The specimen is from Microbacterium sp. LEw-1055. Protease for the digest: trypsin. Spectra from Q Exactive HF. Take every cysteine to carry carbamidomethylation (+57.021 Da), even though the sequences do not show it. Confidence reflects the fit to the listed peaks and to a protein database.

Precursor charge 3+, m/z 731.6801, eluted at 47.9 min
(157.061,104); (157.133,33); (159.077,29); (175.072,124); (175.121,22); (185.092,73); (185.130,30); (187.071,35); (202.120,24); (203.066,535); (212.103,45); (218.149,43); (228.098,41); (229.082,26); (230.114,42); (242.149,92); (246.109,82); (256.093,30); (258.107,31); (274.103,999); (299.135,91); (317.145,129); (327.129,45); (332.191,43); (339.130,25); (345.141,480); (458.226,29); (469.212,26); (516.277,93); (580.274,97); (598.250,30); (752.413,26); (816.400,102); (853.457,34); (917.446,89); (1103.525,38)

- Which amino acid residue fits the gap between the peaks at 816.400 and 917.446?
  Gap: 101.046 | Match: threonine (T) | Residue mass: 101.048

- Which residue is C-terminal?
  That is lysine (K).

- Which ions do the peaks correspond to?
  [(218.149, "y2 +AK"), (332.191, "y3 +N"), (580.274, "y5 +TM[+15.9949]"), (816.400, "y7 +HV"), (917.446, "y8 +T"), (1103.525, "y9 +W"), (203.066, "b2 +SD"), (274.103, "b3 +A"), (345.141, "b4 +A"), (458.226, "b5 +I"), (516.277, "y5-CH4SO"), (256.093, "b3-H2O"), (327.129, "b4-H2O"), (175.072, "a2"), (246.109, "a3"), (317.145, "a4"), (157.133, "internal AI-CO"), (159.077, "internal GT"), (185.130, "internal AI"), (187.071, "internal DA"), (212.103, "internal QT-H2O"), (230.114, "internal QT"), (242.149, "internal IQ"), (258.107, "internal DAA")]

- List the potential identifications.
  SDAAIQTSGGTTWTHVTM[+15.9949]NAK
Confidence: 99%

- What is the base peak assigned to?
  It is b3 at m/z 274.103: the first 3 residues (SDA), charge 1+.

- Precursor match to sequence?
  Theoretical m/z = 731.6795, thus error = +0.8 ppm.